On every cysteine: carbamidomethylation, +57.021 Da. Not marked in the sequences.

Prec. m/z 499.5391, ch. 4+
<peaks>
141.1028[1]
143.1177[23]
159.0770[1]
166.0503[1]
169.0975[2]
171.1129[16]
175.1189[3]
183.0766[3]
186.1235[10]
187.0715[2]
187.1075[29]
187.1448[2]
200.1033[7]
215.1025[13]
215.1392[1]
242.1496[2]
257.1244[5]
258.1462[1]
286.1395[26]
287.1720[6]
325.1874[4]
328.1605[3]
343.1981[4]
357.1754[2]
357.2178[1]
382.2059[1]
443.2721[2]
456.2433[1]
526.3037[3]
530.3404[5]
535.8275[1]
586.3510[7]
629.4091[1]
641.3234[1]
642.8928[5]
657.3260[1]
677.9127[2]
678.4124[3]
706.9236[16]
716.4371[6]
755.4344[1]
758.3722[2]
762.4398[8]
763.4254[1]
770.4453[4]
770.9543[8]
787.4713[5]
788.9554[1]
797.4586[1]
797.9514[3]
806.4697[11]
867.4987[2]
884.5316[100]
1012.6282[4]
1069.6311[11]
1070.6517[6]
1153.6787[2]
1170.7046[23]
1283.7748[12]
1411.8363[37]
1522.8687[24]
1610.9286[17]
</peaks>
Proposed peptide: VADVAQGAITGKPASVNKLR 99%
Molecular formula: C86H151N27O27
Monoisotopic mass: 1994.1273 Da
Share of listed intensity explained: 83%
Bond coverage: 16 of 19
Organism: Sordaria macrospora
Residues the ladder does not order: V1-A2, N17-L19
Identified fragments:
141.1028 PA-CO internal
143.1177 a(2)
159.0770 TG internal
169.0975 PA internal
171.1129 b(2)
175.1189 y(1)
186.1235 GK internal
187.0715 AD internal
187.1075 SV internal
187.1448 IT-CO internal
200.1033 AQ internal
215.1025 DV internal
215.1392 IT internal
242.1496 GAI internal
257.1244 AQG internal
258.1462 a(3)
286.1395 b(3)
287.1720 TGK internal
328.1605 AQGA internal
343.1981 GAIT internal
357.1754 ADVA internal
357.2178 y(10)+++
456.2433 b(5)
530.3404 y(4)
629.4091 y(5)
641.3234 b(7)
677.9127 y(13)++
716.4371 y(6)
770.4453 y(15)++
787.4713 y(7)
797.4586 y(16)-NH3++
867.4987 y(8)-NH3
884.5316 y(8)
1012.6282 y(9)
1069.6311 y(10)
1153.6787 y(11)-NH3
1170.7046 y(11)
1283.7748 y(12)
1411.8363 y(14)
1522.8687 y(15)-NH3
1610.9286 y(16)

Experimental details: The sample was sourced from Sordaria macrospora. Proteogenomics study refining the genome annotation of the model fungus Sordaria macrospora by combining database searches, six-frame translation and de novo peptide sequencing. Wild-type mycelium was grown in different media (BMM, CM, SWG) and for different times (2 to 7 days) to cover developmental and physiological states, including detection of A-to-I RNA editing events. The peptides come from proteins digested with trypsin.